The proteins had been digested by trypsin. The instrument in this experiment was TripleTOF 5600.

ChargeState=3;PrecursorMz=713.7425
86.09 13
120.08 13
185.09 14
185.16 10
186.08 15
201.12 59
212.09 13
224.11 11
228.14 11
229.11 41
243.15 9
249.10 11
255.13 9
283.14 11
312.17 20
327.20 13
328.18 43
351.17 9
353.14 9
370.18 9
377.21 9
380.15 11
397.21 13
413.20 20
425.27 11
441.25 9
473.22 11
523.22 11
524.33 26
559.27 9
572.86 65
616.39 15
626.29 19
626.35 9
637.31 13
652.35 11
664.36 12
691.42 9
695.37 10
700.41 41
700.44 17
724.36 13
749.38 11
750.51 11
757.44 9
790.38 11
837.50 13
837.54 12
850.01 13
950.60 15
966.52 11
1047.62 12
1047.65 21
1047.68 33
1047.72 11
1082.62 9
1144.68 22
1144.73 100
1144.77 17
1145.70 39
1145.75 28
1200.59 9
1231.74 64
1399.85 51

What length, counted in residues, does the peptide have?
Number of residues: 20.

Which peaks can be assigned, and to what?
1144.73 y10 | 572.86 y10 2+ | 1231.74 y11 | 1399.85 y13 | 328.18 b3 | 1047.68 y9 | 524.33 y4 | 700.44 y13 2+ | 616.39 y11 2+ | 950.60 y8 | 850.01 y16 2+ | 837.54 y7 | 425.27 y3 | 228.14 int(IN) | 750.51 y6 | 691.42 y13-H2O 2+ | 370.18 int(NPAS) | 626.35 b6 | 757.44 y14 2+

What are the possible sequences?
  DIVINANPASPPLSLLVLHR (confidence 99%)

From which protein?
Aminoacyl tRNA synthase complex-interacting multifunctional protein 2 (AIMP2, Q13155), residues 121 to 140.

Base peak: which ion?
Ion: y10. m/z: 1144.73. Corresponds to the last 10 residues (PPLSLLVLHR), charge 1+.

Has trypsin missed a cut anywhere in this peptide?
No missed sites.

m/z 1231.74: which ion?
Identity of m/z 1231.74: y11 - the last 11 residues (SPPLSLLVLHR), charge 1+.